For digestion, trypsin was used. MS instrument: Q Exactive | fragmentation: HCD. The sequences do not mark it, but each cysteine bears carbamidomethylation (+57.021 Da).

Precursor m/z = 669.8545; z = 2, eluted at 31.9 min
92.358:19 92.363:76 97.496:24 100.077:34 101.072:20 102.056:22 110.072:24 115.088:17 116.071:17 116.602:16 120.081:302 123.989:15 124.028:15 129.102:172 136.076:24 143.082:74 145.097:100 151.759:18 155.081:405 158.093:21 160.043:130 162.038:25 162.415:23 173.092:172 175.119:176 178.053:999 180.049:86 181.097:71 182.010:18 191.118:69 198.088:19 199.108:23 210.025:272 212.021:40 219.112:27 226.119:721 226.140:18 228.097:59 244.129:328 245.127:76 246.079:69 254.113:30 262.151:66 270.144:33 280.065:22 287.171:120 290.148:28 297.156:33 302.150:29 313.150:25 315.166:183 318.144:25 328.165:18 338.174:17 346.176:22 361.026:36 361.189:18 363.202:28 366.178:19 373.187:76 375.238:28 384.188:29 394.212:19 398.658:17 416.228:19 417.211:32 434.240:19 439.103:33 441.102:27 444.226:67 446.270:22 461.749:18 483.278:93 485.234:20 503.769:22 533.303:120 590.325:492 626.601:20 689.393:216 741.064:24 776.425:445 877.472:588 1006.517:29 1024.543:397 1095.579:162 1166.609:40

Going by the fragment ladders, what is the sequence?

In neutral form, the 2+ precursor at m/z 669.8545 has a mass of 1337.694 Da.

Starting from water plus a proton (19.018), the y series reads from the C-terminus:
y1 175.119: +156.101 = R
y2 262.151: +87.032 = S
y3 375.238: +113.087 = L/I
y4 446.270: +71.032 = A
y5 533.303: +87.033 = S
y6 590.325: +57.022 = G
y7 689.393: +99.068 = V
y8 776.425: +87.032 = S
y9 877.472: +101.047 = T
y10 1024.543: +147.071 = F
y11 1095.579: +71.036 = A
y12 1166.609: +71.030 = A
Intact peptide (MH+) less the final y ion: 172.09 = a mass that would fit A + T

b series, N-terminal end first, starting from the mass of a proton (1.007):
b2 173.092: +172.085 = a mass that would fit A + T
b3 244.129: +71.037 = A
b4 315.166: +71.037 = A

Partial sequence: [gap 172.085]AAFTSVGSALSR. Leu and Ile weigh the same, so both are written L.

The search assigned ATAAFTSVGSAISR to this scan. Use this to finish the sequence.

The gap of 172.085 is AT, calculated 172.085.
The whole peptide comes to 1337.694 Da, against 1337.694 measured.

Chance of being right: 99%
Peak labels: 115.09 (int(AA-28)), 120.08 (immonium F), 143.08 (int(AA)), 145.10 (a2), 155.08 (b2-18), 158.09 (y1-17), 173.09 (b2), 175.12 (y1), 191.12 (int(AF-28)), 219.11 (int(AF)), 226.12 (b3-18), 244.13 (b3), 245.13 (y2-17), 262.15 (y2), 287.17 (a4), 290.15 (int(AAF)), 297.16 (b4-18), 315.17 (b4), 375.24 (y3), 444.23 (b5-18), 446.27 (y4), 503.77 (y10-18(2+)), 533.30 (y5), 590.33 (y6), 689.39 (y7), 776.43 (y8), 877.47 (y9), 1024.54 (y10), 1095.58 (y11), 1166.61 (y12)